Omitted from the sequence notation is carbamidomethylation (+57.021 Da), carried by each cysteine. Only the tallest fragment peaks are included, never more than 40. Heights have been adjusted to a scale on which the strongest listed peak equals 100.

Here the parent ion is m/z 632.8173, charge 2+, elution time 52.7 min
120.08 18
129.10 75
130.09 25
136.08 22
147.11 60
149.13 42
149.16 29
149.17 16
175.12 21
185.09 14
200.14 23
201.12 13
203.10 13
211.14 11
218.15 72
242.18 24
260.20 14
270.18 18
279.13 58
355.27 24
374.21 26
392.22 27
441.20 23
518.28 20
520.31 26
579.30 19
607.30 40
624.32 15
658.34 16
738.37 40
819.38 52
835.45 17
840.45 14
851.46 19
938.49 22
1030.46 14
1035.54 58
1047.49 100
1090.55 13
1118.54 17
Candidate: RTYWPDLDAK - 0.90
Modified residues: none
Monoisotopic mass: 1263.6248 Da
Error: -3.7 ppm
Bond coverage: 4 of 9
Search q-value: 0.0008
Stretches of unproven order: R1-W4, P5-D6, L7-D8
Peak identities:
y1-H2O	129.10
y1-NH3	130.09
immonium Y	136.08
y1	147.11
y2-H2O	200.14
y2-NH3	201.12
y2	218.15
internal PDLD	441.20
a4	579.30
b4	607.30
y6	658.34
b6	819.38
b8-NH3	1030.46
b8	1047.49

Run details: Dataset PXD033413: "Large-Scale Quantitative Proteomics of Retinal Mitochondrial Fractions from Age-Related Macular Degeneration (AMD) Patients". The sample was taken from Homo sapiens. Recorded for this sample: material: retinal pigment epithelium, organelle-enriched fraction; clinical group: no AMD (Minnesota Grading System stage 1). The protein sample was treated with trypsin for digestion. Recorded on Orbitrap Fusion Lumos.